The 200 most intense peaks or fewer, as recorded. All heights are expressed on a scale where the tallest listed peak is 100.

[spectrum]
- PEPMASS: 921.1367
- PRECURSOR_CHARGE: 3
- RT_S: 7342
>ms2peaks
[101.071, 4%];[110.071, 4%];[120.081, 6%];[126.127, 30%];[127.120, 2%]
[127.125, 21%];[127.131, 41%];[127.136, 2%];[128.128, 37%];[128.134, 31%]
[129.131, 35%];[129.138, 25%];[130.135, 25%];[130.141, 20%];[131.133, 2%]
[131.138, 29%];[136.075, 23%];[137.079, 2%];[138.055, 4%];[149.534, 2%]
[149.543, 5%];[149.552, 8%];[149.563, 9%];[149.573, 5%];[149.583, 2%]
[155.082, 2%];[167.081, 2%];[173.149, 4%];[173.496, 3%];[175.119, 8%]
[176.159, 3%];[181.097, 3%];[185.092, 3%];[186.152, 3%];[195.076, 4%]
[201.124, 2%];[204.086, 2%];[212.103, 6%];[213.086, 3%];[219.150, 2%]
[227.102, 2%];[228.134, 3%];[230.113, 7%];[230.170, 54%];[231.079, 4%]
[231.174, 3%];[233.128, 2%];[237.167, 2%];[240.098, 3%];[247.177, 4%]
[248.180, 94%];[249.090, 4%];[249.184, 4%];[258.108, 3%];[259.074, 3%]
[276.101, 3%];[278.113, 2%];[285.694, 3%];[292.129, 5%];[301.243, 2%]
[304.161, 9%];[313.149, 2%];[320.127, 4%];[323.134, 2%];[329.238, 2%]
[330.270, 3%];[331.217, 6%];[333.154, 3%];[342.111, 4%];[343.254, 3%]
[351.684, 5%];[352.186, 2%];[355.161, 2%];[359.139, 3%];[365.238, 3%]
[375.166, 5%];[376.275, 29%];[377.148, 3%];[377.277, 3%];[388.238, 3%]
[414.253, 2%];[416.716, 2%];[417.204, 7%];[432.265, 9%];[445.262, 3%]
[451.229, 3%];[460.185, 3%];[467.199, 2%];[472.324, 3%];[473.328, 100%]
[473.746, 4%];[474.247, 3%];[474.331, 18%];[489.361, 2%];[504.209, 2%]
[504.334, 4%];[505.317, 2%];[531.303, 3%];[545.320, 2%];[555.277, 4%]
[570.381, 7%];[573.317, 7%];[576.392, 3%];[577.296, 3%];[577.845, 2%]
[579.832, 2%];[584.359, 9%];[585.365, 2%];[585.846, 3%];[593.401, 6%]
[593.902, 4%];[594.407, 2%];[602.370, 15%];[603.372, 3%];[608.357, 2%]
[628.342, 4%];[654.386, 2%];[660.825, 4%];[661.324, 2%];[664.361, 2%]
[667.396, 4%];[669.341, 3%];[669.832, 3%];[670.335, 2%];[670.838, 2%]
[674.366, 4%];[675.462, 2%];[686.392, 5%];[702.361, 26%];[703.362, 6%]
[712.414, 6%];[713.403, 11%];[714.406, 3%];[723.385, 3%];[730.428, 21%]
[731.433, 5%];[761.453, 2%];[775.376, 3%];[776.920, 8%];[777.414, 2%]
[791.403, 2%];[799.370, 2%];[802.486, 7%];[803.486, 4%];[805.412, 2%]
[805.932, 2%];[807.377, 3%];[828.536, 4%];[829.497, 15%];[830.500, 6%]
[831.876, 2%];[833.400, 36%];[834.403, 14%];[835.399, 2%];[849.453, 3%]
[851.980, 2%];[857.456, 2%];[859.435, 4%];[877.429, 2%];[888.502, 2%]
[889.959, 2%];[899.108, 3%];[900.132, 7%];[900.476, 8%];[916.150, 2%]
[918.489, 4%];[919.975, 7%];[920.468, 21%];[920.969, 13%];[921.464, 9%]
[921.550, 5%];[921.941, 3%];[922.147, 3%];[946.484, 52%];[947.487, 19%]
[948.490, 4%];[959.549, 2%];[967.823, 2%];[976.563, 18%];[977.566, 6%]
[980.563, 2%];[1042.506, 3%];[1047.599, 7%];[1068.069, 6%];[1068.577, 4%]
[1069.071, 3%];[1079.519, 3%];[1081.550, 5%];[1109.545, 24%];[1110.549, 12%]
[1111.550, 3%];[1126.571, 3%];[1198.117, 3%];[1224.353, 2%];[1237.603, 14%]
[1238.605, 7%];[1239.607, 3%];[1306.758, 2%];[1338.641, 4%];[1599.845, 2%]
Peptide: (tmt)-SQQEMLYQTQM(ox)TAFVQEPK(tmt)
Conf.: 0.99
Next best: none
Modifications: a TMT 6/10/11-plex tag on the N-terminus, oxidation on M11 and a TMT 6/10/11-plex tag on K19
Elemental formula: C115[13C]8H195N27[15N]2O38S2
Calculated mass: 2760.3868 Da
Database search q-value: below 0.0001
Fragment ions:
| m/z | ion |
|---|---|
| 101.071 | immonium Q |
| 120.081 | immonium F |
| 126.127 | reporter ion |
| 127.120 | reporter ion |
| 127.125 | reporter ion |
| 127.131 | reporter ion |
| 127.136 | reporter ion |
| 128.128 | reporter ion |
| 128.134 | reporter ion |
| 129.131 | reporter ion |
| 129.138 | reporter ion |
| 130.135 | reporter ion |
| 130.141 | reporter ion |
| 131.133 | reporter ion |
| 131.138 | reporter ion |
| 136.075 | immonium Y |
| 137.079 | immonium Y 13C |
| 212.103 | internal-QT-H2O |
| 227.102 | internal-EP |
| 228.134 | internal-VQ |
| 230.113 | internal-QT |
| 230.170 | tag ion |
| 231.079 | internal-M(ox)T-H2O |
| 231.174 | tag ion 13C |
| 237.167 | y2 2+ |
| 240.098 | internal-QE-H2O |
| 249.090 | internal-M(ox)T |
| 258.108 | internal-QE |
| 276.101 | internal-QM(ox) |
| 292.129 | internal-YQ |
| 320.127 | internal-M(ox)TA |
| 355.161 | internal-QEP |
| 359.139 | internal-TQM(ox)-H2O |
| 376.275 | y1 |
| 377.148 | internal-TQM(ox) |
| 377.277 | y1 13C |
| 445.262 | b2 |
| 473.328 | y2 |
| 474.331 | y2 13C |
| 545.320 | a3 |
| 573.317 | b3 |
| 584.359 | y3-H2O |
| 585.365 | y3-H2O 13C |
| 602.370 | y3 |
| 603.372 | y3 13C |
| 674.366 | a4 |
| 702.361 | b4 |
| 703.362 | b4 13C |
| 712.414 | y4-H2O |
| 713.403 | y4-NH3 |
| 714.406 | y4-NH3 13C |
| 730.428 | y4 |
| 731.433 | y4 13C |
| 829.497 | y5 |
| 830.500 | y5 13C |
| 833.400 | b5 |
| 834.403 | b5 13C |
| 918.489 | a6 |
| 946.484 | b6 |
| 947.487 | b6 13C |
| 948.490 | b6 13C2 |
| 976.563 | y6 |
| 977.566 | y6 13C |
| 1047.599 | y7 |
| 1081.550 | a7 |
| 1109.545 | b7 |
| 1110.549 | b7 13C |
| 1111.550 | b7 13C2 |
| 1237.603 | b8 |
| 1238.605 | b8 13C |
| 1239.607 | b8 13C2 |
| 1338.641 | b9 |

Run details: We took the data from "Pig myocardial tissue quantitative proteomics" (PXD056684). Material from Sus scrofa domesticus was analysed. The sample: strain: Large White; material: myocardial tissue. The protease here was trypsin. Mass spectrometer Orbitrap Fusion, fragmentation HCD.